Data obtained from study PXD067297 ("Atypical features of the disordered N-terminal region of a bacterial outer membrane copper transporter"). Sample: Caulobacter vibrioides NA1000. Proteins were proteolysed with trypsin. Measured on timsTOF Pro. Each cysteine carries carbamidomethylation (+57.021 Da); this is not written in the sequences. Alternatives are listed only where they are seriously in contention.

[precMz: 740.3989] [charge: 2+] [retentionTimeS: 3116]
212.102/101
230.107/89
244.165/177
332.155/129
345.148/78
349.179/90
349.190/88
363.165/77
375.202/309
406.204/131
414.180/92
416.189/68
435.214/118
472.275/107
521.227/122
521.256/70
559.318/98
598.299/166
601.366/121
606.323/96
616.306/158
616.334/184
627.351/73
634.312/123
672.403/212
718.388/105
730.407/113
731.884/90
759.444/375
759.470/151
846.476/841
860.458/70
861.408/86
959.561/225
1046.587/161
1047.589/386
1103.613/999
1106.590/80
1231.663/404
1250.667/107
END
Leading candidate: ASAFGSLSSALLMPK - 99%
Chemical formula: C66H110N16O20S; Monoisotopic mass: 1478.7803 Da; Precursor mass error: +2.0 ppm; Bond coverage: 10 of 14; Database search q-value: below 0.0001; Protein: Pole-organizing protein popZ (popZ, A0A0H3C7Y4); Protein positions: 117-131; Taxon: Caulobacter vibrioides
Fragment matches:
1103.613,y11+
846.476,y8+
759.444,y7+
375.202,y3+
959.561,y9+
672.403,y6+
244.165,y2+
1046.587,y10+
616.306,b7-H2O+
634.312,b7+
521.227,b6+
601.366,y5+
1250.667,y12+
212.102,b3-H2O+
606.323,a7+
731.884,p-NH3++
861.408,b10-H2O+
363.165,int(SAFG)
416.189,b5-H2O+